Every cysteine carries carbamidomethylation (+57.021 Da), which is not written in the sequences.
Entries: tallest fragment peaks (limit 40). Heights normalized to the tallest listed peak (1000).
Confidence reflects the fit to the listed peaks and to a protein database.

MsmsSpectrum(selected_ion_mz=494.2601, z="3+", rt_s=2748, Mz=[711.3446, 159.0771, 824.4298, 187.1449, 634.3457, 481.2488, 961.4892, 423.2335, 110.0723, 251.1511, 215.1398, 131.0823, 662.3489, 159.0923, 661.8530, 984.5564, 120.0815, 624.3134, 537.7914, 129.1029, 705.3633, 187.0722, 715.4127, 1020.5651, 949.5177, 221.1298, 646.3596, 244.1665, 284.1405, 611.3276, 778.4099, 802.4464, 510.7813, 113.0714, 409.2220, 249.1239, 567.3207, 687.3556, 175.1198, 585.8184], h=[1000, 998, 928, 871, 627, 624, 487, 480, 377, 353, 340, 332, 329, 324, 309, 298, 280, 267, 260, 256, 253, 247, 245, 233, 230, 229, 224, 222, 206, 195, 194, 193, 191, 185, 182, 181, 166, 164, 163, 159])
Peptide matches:
  ASTFLHLSTNSFR, 99%
Elemental formula: C66H101N19O20
Error: +7.7 ppm
Matched intensity: 56%
Backbone bonds with an ion: 10 of 12
From protein: Hyaluronidase-2 (HYAL2, Q12891)
Order not fixed by the main ion series: T9-N10, S11-F12
Annotation: {"y6": 711.34, "b2": 159.08, "y7": 824.43, "y8 2+": 481.25, "y8": 961.49, "Imm-H": 110.07, "int(LH)": 251.15, "a2": 131.08, "y11 2+ M+1": 662.35, "y11 2+": 661.85, "Imm-F": 120.08, "y5": 624.31, "y9 2+": 537.79, "y12 2+": 705.36, "int(TF-CO)": 221.13, "y10 2+": 611.33, "y3": 409.22, "int(TF)": 249.12, "y1": 175.12}

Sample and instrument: Taxonomy: Homo sapiens. The experiment used HCD for fragmentation.